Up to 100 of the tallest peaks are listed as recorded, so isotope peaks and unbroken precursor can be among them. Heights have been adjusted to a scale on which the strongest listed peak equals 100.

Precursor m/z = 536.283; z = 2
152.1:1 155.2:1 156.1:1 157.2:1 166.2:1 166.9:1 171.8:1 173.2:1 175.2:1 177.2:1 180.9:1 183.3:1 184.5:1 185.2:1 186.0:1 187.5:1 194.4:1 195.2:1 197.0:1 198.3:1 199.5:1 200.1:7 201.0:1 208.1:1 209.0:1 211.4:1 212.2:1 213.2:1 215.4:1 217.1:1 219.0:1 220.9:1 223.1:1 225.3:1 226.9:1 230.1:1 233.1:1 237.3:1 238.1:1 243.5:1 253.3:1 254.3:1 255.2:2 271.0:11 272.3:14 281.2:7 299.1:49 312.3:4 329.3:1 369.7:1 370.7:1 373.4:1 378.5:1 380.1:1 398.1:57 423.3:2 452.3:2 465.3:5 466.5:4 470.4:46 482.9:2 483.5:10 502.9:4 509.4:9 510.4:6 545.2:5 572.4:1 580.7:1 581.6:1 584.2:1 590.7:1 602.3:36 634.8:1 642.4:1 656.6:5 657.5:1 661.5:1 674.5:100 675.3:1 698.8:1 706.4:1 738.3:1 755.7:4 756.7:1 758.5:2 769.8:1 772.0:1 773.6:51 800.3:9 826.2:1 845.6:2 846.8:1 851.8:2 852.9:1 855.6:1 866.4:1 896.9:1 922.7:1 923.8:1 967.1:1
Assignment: [+27.9949]-GGGVVFGPTPR, probability 90%
Calculated mass: 1070.5509 Da
Cleavages seen: 7 of 10
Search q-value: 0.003
Source protein: Large ribosomal subunit protein uL4 (rplD, P42921)
Protein positions: 85-95
Species: Bacillus subtilis
Neutral mass: 1070.551 Da
Order not fixed by the main ion series: G1-G2, P8-T9, P10-R11
Annotated peaks: y_2 = 272.3; y_4 = 470.4; y_6 = 674.5; y_7 = 773.6; y_9(2+) = 465.3; b_3 = 200.1; b_4 = 299.1; b_5 = 398.1; b_6 = 545.2; b_7 = 602.3; b_9 = 800.3; y_4-18 = 452.3; y_5-18 = 509.4; b_4-18 = 281.2; a_4 = 271.0

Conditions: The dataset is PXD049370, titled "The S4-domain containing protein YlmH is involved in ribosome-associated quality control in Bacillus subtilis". The material is from Bacillus subtilis subsp. subtilis str. 168. The study looks for new ribosome rescue factors in Bacillus subtilis and identifies YlmH as a ribosome-associated quality control factor. Proteomics of anti-FLAG pull-downs (YlmH-FLAG, other tagged proteins and an untagged control) confirmed that YlmH co-purifies with 50S ribosomal subunit proteins. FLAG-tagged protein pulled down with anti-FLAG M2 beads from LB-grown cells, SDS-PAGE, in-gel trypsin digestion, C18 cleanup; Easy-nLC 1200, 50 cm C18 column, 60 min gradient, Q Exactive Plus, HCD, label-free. Sample details: strain: 168; material: cells; medium: LB; extract: anti-FLAG affinity pull-down, in-gel tryptic digest. The peptides result from digestion with trypsin. Instrument for these spectra: Q Exactive Plus. MS2 resolution: low (0.5 m/z tolerance).